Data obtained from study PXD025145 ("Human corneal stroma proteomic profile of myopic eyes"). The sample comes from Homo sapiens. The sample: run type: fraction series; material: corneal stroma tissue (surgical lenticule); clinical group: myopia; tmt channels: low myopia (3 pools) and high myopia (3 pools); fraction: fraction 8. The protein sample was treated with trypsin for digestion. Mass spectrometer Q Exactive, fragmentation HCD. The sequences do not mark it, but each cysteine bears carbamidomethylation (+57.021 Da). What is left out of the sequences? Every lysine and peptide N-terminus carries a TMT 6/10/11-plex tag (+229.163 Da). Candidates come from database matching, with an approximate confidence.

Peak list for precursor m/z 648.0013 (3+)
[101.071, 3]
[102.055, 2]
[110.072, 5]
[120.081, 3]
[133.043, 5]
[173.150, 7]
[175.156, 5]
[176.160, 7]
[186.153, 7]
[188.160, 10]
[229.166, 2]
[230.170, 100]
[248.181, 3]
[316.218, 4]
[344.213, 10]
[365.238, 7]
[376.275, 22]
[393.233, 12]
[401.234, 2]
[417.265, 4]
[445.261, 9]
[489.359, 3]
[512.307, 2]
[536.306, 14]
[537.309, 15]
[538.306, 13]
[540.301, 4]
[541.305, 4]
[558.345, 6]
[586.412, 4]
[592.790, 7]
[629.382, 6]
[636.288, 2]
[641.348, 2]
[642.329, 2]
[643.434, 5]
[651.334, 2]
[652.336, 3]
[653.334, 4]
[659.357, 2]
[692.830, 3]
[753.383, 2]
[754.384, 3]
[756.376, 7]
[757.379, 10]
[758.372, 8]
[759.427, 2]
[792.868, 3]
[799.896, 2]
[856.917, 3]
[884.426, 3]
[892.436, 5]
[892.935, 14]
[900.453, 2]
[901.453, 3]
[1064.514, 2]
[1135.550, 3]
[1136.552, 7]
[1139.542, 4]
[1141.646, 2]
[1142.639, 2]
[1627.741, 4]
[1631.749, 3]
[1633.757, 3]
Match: NTIAECQACGPLK with a sodium ion in place of a proton (+21.982 Da) (unlocalised)
Confidence in the match: 90%
Protein: Thrombospondin-4 (THBS4, P35443)
Protein's organism: Homo sapiens
Measured neutral mass: 1940.982 Da
Identified fragments:
* 101.071 = immonium Q
* 133.043 = immonium C(cam)
* 230.170 = tag ion
* 316.218 = a1
* 344.213 = b1
* 376.275 = y1
* 417.265 = a2
* 445.261 = b2
* 489.359 = y2
* 558.345 = b3
* 586.412 = y3
* 629.382 = b4
* 642.329 = parent-NH3(3+)
* 643.434 = y4
* 692.830 = y10(2+)
* 799.896 = y12(2+)
* 1139.542 = b8